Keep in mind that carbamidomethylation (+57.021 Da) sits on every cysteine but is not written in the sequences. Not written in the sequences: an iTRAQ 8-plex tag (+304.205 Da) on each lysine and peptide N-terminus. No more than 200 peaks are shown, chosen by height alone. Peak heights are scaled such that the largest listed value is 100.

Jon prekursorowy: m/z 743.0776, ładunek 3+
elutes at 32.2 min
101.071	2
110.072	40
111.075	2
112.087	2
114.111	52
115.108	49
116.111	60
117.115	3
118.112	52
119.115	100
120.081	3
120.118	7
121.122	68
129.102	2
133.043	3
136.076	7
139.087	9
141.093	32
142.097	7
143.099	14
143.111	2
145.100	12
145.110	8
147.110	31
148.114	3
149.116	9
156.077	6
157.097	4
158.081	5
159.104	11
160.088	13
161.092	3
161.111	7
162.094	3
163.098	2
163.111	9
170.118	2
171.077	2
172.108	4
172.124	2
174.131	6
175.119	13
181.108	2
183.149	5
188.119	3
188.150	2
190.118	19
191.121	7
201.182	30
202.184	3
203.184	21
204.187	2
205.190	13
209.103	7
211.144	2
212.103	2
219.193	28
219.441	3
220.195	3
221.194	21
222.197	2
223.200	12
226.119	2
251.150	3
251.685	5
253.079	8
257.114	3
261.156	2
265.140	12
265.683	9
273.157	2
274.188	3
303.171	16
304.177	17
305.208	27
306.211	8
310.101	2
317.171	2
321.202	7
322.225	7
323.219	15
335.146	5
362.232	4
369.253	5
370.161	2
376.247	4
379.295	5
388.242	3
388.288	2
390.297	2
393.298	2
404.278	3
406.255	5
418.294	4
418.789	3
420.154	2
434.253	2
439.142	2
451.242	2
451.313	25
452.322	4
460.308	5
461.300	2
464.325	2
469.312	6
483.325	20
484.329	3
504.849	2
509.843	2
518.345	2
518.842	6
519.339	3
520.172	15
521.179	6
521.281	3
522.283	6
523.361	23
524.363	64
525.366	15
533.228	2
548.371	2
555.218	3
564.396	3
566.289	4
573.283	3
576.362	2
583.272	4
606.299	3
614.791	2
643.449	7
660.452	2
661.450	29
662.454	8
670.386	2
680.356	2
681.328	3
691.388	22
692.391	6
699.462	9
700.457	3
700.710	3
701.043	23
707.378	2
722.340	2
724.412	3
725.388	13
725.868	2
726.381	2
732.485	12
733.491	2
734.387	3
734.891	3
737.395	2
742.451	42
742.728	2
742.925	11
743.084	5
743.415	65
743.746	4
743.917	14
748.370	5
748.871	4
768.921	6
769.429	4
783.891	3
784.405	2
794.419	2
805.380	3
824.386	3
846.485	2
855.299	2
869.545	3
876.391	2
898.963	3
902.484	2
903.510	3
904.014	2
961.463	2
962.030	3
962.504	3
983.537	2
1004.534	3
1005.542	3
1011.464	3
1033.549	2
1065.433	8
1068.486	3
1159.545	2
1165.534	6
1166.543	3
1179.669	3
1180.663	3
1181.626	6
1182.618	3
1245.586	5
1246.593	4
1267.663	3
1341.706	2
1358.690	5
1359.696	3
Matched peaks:
reporter	119.115
reporter	121.122
reporter	116.111
reporter	114.111
reporter	118.112
reporter	115.108
immonium H	110.072
y3	661.450
cleaved tag	305.208
y1	451.313
b4	691.388
y4	732.485
cleaved tag isotope	306.211
y3 isotope	662.454
reporter	120.118
b4 isotope	692.391
y11^2	768.921
b10	1358.690
b9	1245.586
b1	406.255
b11^2	748.370
b9 isotope	1246.593
b11^2 isotope	748.871
y11^2 isotope	769.429
y2-NH3^2	274.188
b12^2	783.891
y5	869.545
y2	564.396
b10 isotope	1359.696
reporter	117.115
y4 isotope	733.491
b6	902.484
a3	548.371
parent-NH3^3	737.395
immonium H isotope	111.075
b3	576.362
Match: TLGDPNNNDLHAPIK
Confidence in the match: 99%
Modified residues: only the fixed ones
Chemical formula: C83[13C]14H159N27[15N]2O30
Monoisotopic mass: 2226.2218 Da
Explained intensity: 36%
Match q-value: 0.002

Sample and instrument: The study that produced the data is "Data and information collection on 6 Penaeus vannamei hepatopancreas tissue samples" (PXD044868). organism=Penaeus vannamei. enzyme=trypsin. The mass spectrometer was Q Exactive HF.